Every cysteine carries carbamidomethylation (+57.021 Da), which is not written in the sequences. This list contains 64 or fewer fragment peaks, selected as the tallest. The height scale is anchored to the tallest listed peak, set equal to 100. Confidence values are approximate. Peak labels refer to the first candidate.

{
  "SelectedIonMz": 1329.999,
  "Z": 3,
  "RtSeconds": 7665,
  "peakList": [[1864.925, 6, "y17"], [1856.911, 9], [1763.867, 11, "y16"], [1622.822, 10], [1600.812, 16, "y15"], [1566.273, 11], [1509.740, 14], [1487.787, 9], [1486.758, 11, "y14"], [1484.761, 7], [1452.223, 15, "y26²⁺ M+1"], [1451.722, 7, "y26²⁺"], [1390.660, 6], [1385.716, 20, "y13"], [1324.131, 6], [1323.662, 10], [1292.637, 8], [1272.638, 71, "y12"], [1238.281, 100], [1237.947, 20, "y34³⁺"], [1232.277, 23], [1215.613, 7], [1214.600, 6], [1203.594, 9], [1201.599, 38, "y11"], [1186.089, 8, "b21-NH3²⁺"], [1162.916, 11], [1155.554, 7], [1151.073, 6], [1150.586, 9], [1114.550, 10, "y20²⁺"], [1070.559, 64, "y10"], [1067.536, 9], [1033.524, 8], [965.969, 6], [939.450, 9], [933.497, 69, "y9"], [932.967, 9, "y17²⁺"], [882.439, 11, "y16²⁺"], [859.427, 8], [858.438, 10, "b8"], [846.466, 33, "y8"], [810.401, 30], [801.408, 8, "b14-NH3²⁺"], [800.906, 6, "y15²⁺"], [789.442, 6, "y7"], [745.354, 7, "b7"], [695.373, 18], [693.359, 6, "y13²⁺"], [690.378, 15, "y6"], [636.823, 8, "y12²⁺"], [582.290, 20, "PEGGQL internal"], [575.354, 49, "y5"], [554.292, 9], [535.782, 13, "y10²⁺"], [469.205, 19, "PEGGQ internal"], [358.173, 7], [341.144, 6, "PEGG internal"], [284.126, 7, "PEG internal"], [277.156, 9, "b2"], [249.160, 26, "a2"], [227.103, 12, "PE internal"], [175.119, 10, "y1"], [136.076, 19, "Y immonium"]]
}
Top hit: LYPEGGQLLDEKFQAAYSLTYNTIAMHSGVDTSVLR (0.99)
Modified residues: none
Molecular formula: C178H275N45O57S
Calculated mass: 3986.9724 Da
Share of listed intensity explained: 65%
Backbone bonds with an ion: 19 of 35
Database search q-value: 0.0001
Protein: Sestrin-2 (SESN2, P58004)
Location: 355-390

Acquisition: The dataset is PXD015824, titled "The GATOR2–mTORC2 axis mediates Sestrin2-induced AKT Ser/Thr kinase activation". The analysed material came from Homo sapiens. Recorded for this sample: strain: HepG2; material: cell lysate; extract: anti-Flag pull-down; time: 24 h after adenovirus. For digestion, trypsin was used. Run on Orbitrap Fusion, fragmented with HCD.